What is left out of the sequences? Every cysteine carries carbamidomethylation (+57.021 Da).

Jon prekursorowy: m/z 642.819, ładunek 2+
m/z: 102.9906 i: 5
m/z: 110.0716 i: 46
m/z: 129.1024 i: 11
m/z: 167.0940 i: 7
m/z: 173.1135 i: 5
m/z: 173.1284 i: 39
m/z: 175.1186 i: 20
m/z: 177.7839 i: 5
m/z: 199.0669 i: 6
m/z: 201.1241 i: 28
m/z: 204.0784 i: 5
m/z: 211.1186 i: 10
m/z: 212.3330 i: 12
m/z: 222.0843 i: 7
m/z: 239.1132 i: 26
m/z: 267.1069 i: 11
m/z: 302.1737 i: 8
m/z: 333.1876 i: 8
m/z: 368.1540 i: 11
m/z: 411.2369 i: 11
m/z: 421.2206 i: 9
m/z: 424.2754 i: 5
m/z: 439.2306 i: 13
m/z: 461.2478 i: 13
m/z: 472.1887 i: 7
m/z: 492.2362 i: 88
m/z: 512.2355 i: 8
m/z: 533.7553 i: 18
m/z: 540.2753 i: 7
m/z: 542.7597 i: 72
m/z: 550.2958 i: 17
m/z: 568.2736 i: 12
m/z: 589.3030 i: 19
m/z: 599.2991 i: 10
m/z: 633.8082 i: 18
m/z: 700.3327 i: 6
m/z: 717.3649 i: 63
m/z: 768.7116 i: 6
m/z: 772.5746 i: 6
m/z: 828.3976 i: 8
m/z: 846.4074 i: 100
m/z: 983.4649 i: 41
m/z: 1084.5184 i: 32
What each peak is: y1+ +R 175.1186; y3+ +SA 333.1876; y4+ +Q 461.2478; y5+ +Q 589.3030; y6+ +Q 717.3649; y7+ +E 846.4074; y8+ +H 983.4649; y8++ 492.2362; y9+ +T 1084.5184; y9++ 542.7597; y10++ +L 599.2991; b2+ +SL 201.1241; b3+ +T 302.1737; b4+ +H 439.2306; b5+ +E 568.2736; y6-NH3+ 700.3327; y7-H2O+ 828.3976; y9-H2O++ 533.7553; b4-H2O+ 421.2206; a2+ 173.1284; a4+ 411.2369; a5+ 540.2753; prec-H2O++ 633.8082; int(TH-CO) 211.1186; int(TH) 239.1132; int(HE) 267.1069; int(THE) 368.1540; immonium H 110.0716
ID: SLTHEQQQSAR [confident]
PTMs: none | Chemical formula: C51H85N19O20 | Monoisotopic mass: 1283.6218 Da | Backbone bonds with an ion: 9 of 10 | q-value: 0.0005 | Taxon: Mus musculus

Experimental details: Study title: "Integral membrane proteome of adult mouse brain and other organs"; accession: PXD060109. The sample was prepared from Mus musculus. Label-free quantitative proteomics of integral membrane fractions from brain and other organs of adult wild-type mice, used to compare the abundance of calcium transport systems (PMCA, NCX, SERCA) across tissues. There is one run per tissue. The sample: genotype: wild type; material: heart; extract: integral membrane fraction (carbonate-extracted); time: adult. The proteins underwent trypsin digestion.